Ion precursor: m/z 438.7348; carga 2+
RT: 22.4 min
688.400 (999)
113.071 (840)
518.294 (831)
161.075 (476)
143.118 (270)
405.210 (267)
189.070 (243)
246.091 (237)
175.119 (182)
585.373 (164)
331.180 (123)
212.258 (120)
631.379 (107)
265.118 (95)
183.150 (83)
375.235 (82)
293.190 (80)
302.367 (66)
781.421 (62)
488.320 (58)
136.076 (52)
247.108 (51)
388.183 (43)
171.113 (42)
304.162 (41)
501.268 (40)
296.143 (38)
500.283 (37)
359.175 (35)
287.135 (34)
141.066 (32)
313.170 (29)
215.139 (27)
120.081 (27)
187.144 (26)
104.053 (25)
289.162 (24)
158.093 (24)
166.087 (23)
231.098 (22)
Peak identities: 175.119 = y1 +R; 304.162 = y2 +E; 405.210 = y3 +T; 518.294 = y4 +L; 631.379 = y5 +I; 688.400 = y6 +G; 189.070 = b2 +GM; 246.091 = b3 +G; 359.175 = b4 +I; 158.093 = y1-NH3; 287.135 = y2-NH3; 388.183 = y3-NH3; 500.283 = y4-H2O; 501.268 = y4-NH3; 161.075 = a2; 331.180 = a4; 143.118 = int(GI-CO); 171.113 = int(GI); 187.144 = int(LT-CO); 215.139 = int(LT); 231.098 = int(TE); 104.053 = immonium M
Likeliest peptide: GMGILTER [99%]
Modified residues: none
Elemental formula: C36H65N11O12S
Theoretical neutral mass: 875.4535 Da
Error: +1.8 ppm
Bond coverage: 6 of 7
Measured neutral mass: 875.455 Da
Termini: one end was not made by the enzyme

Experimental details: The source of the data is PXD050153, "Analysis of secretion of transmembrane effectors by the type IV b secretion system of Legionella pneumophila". The specimen is from Legionella pneumophila. Proteolysis was carried out with trypsin. Instrument: Q Exactive; fragmentation: HCD.